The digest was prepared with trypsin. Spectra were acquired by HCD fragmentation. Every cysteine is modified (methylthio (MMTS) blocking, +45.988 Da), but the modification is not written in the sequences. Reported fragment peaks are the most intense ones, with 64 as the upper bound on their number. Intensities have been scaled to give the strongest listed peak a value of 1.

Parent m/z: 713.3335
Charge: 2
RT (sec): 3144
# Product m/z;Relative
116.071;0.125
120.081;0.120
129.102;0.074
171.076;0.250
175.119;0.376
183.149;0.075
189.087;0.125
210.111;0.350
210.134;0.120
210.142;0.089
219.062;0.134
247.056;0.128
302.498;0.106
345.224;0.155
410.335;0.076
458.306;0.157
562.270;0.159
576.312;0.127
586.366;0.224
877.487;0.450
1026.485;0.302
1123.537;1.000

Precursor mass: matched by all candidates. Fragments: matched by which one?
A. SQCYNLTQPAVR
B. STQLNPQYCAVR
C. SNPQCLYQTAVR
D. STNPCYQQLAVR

Best fit: D

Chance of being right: 99%
Fragment assignments: {"171.076": "b2-18", "175.119": "y1", "189.087": "b2", "219.062": "int. PC-28", "247.056": "int. PC", "345.224": "y3", "458.306": "y4", "562.270": "y9^2", "586.366": "y5", "877.487": "y7", "1026.485": "y8", "1123.537": "y9"}